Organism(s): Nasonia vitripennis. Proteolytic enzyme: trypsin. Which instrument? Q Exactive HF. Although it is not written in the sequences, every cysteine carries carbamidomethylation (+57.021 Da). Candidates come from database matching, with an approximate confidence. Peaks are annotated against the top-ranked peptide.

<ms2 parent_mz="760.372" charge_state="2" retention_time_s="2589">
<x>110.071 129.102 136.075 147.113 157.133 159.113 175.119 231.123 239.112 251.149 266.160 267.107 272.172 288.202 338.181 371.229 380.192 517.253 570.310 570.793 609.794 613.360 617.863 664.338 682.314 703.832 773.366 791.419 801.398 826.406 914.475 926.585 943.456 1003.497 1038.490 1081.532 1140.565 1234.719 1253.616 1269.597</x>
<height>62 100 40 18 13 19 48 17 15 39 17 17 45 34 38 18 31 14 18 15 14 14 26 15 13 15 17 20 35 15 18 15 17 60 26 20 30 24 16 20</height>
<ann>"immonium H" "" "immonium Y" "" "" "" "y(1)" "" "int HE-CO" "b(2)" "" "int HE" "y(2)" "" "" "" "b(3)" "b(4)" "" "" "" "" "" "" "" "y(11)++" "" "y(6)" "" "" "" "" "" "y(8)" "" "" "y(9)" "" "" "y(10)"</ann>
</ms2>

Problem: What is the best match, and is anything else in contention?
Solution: LHEHPDYGWLPR
Chance of being right: 0.99

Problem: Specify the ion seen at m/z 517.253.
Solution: The identity of the m/z 517.253 peak is b(4): the first 4 residues (LHEH), charge 1+.

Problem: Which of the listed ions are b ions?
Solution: b2, b3 and b4.

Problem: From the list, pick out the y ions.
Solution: y1, y2, y6, y8, y9, y10 and y11.